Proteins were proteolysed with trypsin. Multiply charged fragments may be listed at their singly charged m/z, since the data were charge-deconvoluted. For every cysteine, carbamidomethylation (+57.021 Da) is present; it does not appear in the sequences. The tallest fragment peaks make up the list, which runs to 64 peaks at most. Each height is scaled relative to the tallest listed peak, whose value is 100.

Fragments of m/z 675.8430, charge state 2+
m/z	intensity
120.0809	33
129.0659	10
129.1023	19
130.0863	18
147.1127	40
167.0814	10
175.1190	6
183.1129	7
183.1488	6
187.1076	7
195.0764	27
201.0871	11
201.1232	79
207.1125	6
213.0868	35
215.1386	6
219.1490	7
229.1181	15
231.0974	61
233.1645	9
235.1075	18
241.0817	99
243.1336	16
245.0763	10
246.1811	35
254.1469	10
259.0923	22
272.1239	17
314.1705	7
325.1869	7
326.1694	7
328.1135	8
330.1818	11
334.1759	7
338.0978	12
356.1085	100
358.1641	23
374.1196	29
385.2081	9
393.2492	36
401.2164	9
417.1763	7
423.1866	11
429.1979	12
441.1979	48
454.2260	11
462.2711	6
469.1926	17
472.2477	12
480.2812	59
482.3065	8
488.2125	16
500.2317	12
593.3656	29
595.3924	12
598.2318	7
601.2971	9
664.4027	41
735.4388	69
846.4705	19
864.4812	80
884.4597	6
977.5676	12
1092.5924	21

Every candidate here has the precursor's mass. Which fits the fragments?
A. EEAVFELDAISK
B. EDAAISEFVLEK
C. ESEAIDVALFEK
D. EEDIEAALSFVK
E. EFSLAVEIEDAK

Option: D; peptide: EEDIEAALSFVK.

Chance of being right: 99%
Peak annotations:
- b3-H2O, 356.1085
- b2-H2O, 241.0817
- y8, 864.4812
- int. LS, 201.1232
- y7, 735.4388
- a2, 231.0974
- y4, 480.2812
- y6, 664.4027
- y1, 147.1127
- y3, 393.2492
- y2, 246.1811
- immonium F, 120.0809
- y5, 593.3656
- b3, 374.1196
- b2, 259.0923
- y10, 1092.5924
- y1-H2O, 129.1023
- y8-H2O, 846.4705
- int. SF, 235.1075
- y1-NH3, 130.0863
- int. EAA, 272.1239
- b4-H2O, 469.1926
- int. IE, 243.1336
- int. DI, 229.1181
- y9, 977.5676
- int. DIEA, 429.1979
- int. EA, 201.0871
- int. ED, 245.0763
- int. IEAA, 385.2081
- b5-H2O, 598.2318
- int. LS-H2O, 183.1129
- int. IEA, 314.1705
- int. SFV, 334.1759
- y4-H2O, 462.2711
- int. SF-CO, 207.1125
- int. IE-CO, 215.1386